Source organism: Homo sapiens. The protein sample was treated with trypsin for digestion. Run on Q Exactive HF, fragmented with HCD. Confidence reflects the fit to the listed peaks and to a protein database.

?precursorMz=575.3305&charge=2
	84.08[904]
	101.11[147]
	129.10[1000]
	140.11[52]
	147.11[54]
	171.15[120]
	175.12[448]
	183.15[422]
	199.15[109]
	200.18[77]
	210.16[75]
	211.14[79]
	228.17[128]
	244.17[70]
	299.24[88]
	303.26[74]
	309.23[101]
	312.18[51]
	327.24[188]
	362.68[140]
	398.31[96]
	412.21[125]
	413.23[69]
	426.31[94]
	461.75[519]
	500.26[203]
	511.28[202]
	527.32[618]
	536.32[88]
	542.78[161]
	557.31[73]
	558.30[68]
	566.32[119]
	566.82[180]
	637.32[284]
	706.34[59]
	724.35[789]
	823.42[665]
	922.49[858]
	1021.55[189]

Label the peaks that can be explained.
| m/z | ion |
|---|---|
| 175.12 | y1 +R |
| 312.18 | y2 +H |
| 413.23 | y3 +T |
| 500.26 | y4 +S |
| 637.32 | y5 +H |
| 724.35 | y6 +S |
| 362.68 | y6^2+ |
| 823.42 | y7 +V |
| 412.21 | y7^2+ |
| 922.49 | y8 +V |
| 461.75 | y8^2+ |
| 1021.55 | y9 +V |
| 511.28 | y9^2+ |
| 228.17 | b2 +KV |
| 327.24 | b3 +V |
| 426.31 | b4 +V |
| 706.34 | y6-18 |
| 210.16 | b2-18 |
| 211.14 | b2-17 |
| 309.23 | b3-18 |
| 101.11 | a1 |
| 200.18 | a2 |
| 299.24 | a3 |
| 398.31 | a4 |
| 566.32 | precursor-18^2+ |
| 566.82 | precursor-17^2+ |
| 171.15 | int(VV-28) |
| 199.15 | int(VV) |
| 84.08 | K-17 immonium |

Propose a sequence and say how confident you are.
1) KVVVSHSTHR, 99%

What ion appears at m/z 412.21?
The ion y7^2+ gives the peak at m/z 412.21; it corresponds to the last 7 residues (VSHSTHR), charge 2+.

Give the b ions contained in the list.
b2, b3 and b4.